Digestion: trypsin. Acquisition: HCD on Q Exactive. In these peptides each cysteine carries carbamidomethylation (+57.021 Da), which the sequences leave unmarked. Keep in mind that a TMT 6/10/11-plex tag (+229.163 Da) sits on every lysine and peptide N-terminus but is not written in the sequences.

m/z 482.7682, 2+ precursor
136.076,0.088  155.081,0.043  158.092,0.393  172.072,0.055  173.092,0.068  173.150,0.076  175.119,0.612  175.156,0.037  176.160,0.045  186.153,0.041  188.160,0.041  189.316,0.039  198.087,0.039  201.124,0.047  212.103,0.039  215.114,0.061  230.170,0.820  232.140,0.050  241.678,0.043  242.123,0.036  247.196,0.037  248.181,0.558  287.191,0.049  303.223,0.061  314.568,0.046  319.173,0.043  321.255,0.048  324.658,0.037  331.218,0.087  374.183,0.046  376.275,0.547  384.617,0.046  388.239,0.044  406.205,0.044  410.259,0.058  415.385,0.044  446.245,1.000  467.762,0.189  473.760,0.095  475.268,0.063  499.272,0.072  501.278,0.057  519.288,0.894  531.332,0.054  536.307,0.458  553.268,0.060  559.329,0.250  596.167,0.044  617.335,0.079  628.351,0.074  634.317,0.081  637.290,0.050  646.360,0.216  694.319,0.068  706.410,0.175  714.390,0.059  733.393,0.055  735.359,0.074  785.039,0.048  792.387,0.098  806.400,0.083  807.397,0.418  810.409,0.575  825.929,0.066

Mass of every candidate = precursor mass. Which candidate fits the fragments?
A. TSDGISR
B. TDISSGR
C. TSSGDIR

B

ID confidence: high
Assigned peaks: {"y1": 175.119, "y2": 232.140, "y3": 319.173, "y4": 406.205, "y5": 519.288, "y6": 634.317, "b1": 331.218, "b2": 446.245, "b3": 559.329, "b4": 646.360, "b5": 733.393, "y1-NH3": 158.092, "y2-NH3": 215.114, "y5-H2O": 501.278, "b4-H2O": 628.351, "a1": 303.223, "a3": 531.332, "prec-H2O^2": 473.760, "internal IS": 201.124, "whole tag": 230.170}